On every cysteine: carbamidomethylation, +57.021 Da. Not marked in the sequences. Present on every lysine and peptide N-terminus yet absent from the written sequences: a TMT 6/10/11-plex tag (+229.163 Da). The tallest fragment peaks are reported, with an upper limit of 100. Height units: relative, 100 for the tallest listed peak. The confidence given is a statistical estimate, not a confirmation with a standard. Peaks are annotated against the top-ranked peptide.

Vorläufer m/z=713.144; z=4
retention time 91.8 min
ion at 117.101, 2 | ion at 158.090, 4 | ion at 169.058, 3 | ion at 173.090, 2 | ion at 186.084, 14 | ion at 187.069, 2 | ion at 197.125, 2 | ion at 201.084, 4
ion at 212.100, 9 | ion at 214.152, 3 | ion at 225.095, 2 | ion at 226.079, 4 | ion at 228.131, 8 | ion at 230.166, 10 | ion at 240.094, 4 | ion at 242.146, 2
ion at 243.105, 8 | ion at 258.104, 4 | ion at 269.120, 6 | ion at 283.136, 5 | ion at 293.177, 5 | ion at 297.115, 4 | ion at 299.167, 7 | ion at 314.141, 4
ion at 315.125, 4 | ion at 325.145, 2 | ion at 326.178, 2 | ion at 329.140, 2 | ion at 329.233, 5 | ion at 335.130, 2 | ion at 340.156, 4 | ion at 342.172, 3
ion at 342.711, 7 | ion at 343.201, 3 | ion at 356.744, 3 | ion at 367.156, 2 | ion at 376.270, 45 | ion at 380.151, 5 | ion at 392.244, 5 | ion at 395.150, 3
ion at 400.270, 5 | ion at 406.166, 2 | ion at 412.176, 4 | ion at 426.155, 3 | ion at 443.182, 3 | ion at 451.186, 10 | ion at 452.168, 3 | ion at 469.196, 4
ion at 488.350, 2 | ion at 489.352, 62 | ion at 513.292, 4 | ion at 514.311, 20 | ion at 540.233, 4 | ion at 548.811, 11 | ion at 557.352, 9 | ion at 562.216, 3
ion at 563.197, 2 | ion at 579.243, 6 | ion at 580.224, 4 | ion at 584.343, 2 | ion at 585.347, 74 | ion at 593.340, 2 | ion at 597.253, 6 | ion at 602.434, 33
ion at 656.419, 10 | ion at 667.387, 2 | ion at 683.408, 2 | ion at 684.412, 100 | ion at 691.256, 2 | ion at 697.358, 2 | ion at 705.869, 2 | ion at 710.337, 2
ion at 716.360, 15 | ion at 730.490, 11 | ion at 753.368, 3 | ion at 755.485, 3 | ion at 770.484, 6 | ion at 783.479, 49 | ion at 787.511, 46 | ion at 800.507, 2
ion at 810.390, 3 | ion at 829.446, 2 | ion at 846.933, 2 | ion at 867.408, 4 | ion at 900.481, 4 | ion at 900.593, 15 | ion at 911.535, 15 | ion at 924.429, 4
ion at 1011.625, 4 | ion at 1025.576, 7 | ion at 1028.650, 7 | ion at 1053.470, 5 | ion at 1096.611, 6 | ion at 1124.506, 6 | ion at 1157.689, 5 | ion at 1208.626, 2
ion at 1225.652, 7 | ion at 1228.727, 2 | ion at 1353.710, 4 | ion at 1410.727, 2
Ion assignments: 158.090 = int AN-CO, 173.090 = int AE-CO, 186.084 = int AN, 201.084 = int AE, 212.100 = int PN, 214.152 = int QL-CO, 228.131 = int VQ, 230.166 = intact tag, 240.094 = int EQ-H2O, 242.146 = int QL, 243.105 = int QN, 258.104 = int EQ, 269.120 = int GPN, 283.136 = int QGP, 297.115 = int NAE-H2O, 299.167 = int QLG, 314.141 = int QNA, 315.125 = int NAE, 329.140 = int AEQ, 329.233 = b1, 340.156 = int GPNA, 342.172 = int VQN, 376.270 = y1, 400.270 = b2, 412.176 = int EQGP, 443.182 = int QNAE, 489.352 = y2, 514.311 = b3, 540.233 = int PNAEQ, 557.352 = a4, 585.347 = b4, 602.434 = y3, 656.419 = a5, 667.387 = b5-NH3, 684.412 = b5, 730.490 = y4, 755.485 = a6, 770.484 = y5-NH3, 783.479 = b6, 787.511 = y5, 900.593 = y6, 911.535 = b7, 1011.625 = y7-NH3, 1025.576 = b8, 1028.650 = y7, 1096.611 = b9, 1157.689 = y8, 1208.626 = b10-NH3, 1225.652 = b10, 1228.727 = y9, 1353.710 = b11, 1410.727 = b12
Peptide: VANAVVQNAEQGPNAEQLGQLLK
P(correct): 0.99
Formula: C118[13C]8H211N33[15N]2O39; Calculated monoisotopic mass: 2848.5813 Da; Protein: Serine/threonine-protein phosphatase 6 regulatory subunit 1 (Ppp6r1, Q7TSI3); Protein's organism: Mus musculus; Neutral mass: 2848.547 Da; Stretches of unproven order: P13-N14

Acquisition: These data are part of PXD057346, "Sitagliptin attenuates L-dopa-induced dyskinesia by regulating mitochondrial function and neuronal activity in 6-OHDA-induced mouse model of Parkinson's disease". Material from Mus musculus was analysed. Conditions of this sample: run type: fraction series; material: striatum; mixed conditions: vehicle + L-dopa and sitagliptin + L-dopa; fraction: fraction 05. Cleavage enzyme: trypsin. Precursors were fragmented using HCD; instrument: Orbitrap Exploris 240.